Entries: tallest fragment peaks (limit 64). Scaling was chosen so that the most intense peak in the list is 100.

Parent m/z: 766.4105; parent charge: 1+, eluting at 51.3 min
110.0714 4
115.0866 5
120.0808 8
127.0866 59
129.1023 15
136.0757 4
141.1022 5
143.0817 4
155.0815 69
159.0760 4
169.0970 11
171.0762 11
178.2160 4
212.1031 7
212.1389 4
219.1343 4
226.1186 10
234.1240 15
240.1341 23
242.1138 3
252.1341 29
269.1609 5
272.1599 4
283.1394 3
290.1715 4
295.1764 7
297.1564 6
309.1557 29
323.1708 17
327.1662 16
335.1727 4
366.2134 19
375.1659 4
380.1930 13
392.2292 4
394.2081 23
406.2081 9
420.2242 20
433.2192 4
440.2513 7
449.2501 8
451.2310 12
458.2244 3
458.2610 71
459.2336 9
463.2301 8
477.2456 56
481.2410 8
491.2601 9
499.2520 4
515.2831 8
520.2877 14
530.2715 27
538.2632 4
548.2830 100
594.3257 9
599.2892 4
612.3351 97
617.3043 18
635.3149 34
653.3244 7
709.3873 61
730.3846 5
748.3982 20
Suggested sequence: GPPGPAASL
How sure: secure
Chemical formula: C34H55N9O11; Precursor mass error: +1.5 ppm; Explained intensity: 83%; Cleavages seen: 8 of 8; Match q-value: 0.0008; Protein: ADP-ribosylation factor-binding protein GGA2 (GGA2, Q9UJY4); Position in protein: 18-26; Protein's organism: Homo sapiens; Residues whose order the peaks leave open: none
Matched peaks: 115.0866 internal-AA-CO, 127.0866 a2, 141.1022 internal-PA-CO, 143.0817 internal-AA, 155.0815 b2, 159.0760 internal-AS, 169.0970 internal-PA, 219.1343 y2, 226.1186 internal-GPA, 240.1341 internal-PAA, 252.1341 b3, 272.1599 y3-H2O, 290.1715 y3, 297.1564 internal-GPAA, 309.1557 b4, 323.1708 internal-PGPA, 327.1662 internal-PAAS, 394.2081 internal-PGPAA, 406.2081 b5, 420.2242 internal-PPGPA, 440.2513 y5-H2O, 449.2501 a6, 458.2610 y5, 459.2336 b6-H2O, 477.2456 b6, 481.2410 internal-PGPAAS, 491.2601 internal-PPGPAA, 515.2831 y6, 520.2877 a7, 530.2715 b7-H2O, 548.2830 b7, 594.3257 y7-H2O, 612.3351 y7, 617.3043 b8-H2O, 635.3149 b8, 709.3873 y8, 748.3982 parent-H2O

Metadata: The sample was prepared from Homo sapiens. Enzyme field: none; sample not digested. Which instrument and fragmentation? Orbitrap Fusion Lumos and HCD.